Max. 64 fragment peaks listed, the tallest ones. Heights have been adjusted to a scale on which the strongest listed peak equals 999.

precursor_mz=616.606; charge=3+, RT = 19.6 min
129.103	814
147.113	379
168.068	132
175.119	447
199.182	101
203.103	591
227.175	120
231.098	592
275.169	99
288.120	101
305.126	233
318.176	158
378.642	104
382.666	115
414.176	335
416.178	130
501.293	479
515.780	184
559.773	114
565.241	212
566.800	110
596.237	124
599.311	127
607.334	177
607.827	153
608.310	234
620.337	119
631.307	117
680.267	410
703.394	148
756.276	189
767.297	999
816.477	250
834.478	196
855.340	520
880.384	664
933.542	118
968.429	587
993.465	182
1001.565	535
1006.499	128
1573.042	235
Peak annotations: 129.103 is y1-H2O, 147.113 is y1, 199.182 is internal II-CO, 227.175 is internal II, 231.098 is y5-NH3^2+, 318.176 is y4, 378.642 is b6^2+, 565.241 is y6, 596.237 is b5, 680.267 is y7, 756.276 is b6, 767.297 is y8, 855.340 is b7, 880.384 is y9, 968.429 is b8, 993.465 is y10
Match: DSQHQC[+57.0215]VIISDSC[+57.0215]GGGK
Match confidence: near certain
PTMs: carbamidomethylation on C6 and carbamidomethylation on C13 | Elemental formula: C72H118N24O29S2 | Monoisotopic mass: 1846.7938 Da | Matched intensity: 52% | Cleavages seen: 9 of 16 | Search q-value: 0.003 | Protein: Nidogen (PSYICH_LOCUS5710, A0A9P0GBN4) | Position in protein: 890-906 | Order taken from the database: D1-Q5, S12-C13

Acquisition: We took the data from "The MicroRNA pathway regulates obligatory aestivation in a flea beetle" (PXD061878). Sample origin: Psylliodes chrysocephalus. The sample: material: whole body, adult females (pool of 4). For digestion, trypsin was used. The peptide ions were fragmented by HCD; the mass spectrometer was Q Exactive.